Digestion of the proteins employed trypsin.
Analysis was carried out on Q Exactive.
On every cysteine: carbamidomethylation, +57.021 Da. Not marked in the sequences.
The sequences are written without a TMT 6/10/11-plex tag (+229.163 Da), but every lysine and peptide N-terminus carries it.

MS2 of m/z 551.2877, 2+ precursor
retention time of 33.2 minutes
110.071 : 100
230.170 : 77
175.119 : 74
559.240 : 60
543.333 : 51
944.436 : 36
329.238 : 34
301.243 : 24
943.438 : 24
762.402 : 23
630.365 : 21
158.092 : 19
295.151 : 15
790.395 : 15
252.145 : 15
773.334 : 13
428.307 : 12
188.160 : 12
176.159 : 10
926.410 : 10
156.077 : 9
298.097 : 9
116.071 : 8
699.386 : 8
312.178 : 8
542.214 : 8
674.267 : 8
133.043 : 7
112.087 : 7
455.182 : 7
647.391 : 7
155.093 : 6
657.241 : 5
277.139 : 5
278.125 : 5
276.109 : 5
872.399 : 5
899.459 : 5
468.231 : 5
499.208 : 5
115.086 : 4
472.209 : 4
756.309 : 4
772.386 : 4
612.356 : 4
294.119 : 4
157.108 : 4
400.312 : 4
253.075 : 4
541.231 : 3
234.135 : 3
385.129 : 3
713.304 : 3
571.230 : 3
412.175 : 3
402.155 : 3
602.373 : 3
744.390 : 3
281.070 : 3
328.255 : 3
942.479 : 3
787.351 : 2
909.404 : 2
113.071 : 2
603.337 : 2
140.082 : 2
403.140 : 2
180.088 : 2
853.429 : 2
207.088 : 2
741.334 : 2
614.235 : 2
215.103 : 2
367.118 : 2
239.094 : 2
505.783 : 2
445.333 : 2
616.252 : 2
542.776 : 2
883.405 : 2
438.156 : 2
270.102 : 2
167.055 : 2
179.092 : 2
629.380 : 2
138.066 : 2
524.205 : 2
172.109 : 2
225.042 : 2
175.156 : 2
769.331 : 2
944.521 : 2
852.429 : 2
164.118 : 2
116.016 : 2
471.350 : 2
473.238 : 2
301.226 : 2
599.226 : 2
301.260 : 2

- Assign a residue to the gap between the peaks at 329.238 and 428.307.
  Gap: 99.069 | Match: valine (V) | Residue mass: 99.068

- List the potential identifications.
  - VVN(+0.98)SCHR - very strong, 99%

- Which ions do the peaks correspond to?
  110.071 -> H immonium | 112.087 -> R-NH3 immonium | 133.043 -> C(cam) immonium | 157.108 -> y1-H2O | 158.092 -> y1-NH3 | 175.119 -> y1 | 215.103 -> int VN(+0.98) | 230.170 -> tag ion | 270.102 -> int CH-CO | 295.151 -> y2-NH3 | 298.097 -> int CH | 301.243 -> a1 | 312.178 -> y2 | 329.238 -> b1 | 367.118 -> int SCH-H2O | 385.129 -> int SCH | 400.312 -> a2 | 428.307 -> b2 | 455.182 -> y3-NH3 | 472.209 -> y3 | 541.231 -> y4-H2O | 542.214 -> y4-NH3 | 542.776 -> parent-NH3²⁺ | 543.333 -> b3 | 559.240 -> y4 | 602.373 -> a4 | 612.356 -> b4-H2O | 630.365 -> b4 | 657.241 -> y5-NH3 | 674.267 -> y5 | 756.309 -> y6-NH3 | 762.402 -> a5 | 772.386 -> b5-H2O | 773.334 -> y6 | 790.395 -> b5

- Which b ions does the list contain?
  b1, b2, b3, b4 and b5.